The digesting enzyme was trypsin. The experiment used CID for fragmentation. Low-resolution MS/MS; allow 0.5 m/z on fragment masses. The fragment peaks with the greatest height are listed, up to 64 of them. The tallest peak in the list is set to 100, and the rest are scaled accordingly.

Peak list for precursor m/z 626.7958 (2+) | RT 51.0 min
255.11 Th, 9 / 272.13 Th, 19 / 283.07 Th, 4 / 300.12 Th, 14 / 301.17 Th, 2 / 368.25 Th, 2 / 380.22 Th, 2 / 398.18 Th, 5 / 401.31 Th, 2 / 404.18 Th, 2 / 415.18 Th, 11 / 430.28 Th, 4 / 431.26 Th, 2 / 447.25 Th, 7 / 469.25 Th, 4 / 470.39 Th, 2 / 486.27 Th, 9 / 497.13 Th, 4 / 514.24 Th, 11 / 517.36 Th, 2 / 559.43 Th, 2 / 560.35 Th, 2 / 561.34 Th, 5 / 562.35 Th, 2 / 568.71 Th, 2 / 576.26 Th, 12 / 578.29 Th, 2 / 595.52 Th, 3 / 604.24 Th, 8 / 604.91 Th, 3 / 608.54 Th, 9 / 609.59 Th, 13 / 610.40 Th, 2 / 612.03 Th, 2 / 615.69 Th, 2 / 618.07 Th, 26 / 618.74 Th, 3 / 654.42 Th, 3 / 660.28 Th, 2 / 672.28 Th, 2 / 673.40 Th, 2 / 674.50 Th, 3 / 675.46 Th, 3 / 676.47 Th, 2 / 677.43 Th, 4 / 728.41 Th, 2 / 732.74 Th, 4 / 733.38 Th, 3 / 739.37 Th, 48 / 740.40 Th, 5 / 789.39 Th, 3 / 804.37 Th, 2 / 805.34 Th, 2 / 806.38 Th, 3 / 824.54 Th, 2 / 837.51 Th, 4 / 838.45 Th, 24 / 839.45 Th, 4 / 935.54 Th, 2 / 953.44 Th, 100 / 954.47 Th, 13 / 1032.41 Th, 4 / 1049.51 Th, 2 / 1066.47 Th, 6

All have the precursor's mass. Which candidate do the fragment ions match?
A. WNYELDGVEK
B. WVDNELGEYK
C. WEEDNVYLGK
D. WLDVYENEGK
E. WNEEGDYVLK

Answer: D
Compare the matched b and y ions: 4 for A, 3 for B, 5 for C, 12 for D and 4 for E.

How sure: 98%
Identified fragments: 272.13 = a2 | 300.12 = b2 | 398.18 = b3-NH3 | 415.18 = b3 | 430.28 = y4-NH3 | 447.25 = y4 | 486.27 = a4 | 514.24 = b4 | 576.26 = y5 | 618.07 = precursor-H2O++ | 677.43 = b5 | 739.37 = y6 | 740.40 = y6 13C | 806.38 = b6 | 838.45 = y7 | 839.45 = y7 13C | 953.44 = y8 | 954.47 = y8 13C | 1032.41 = b8-NH3 | 1066.47 = y9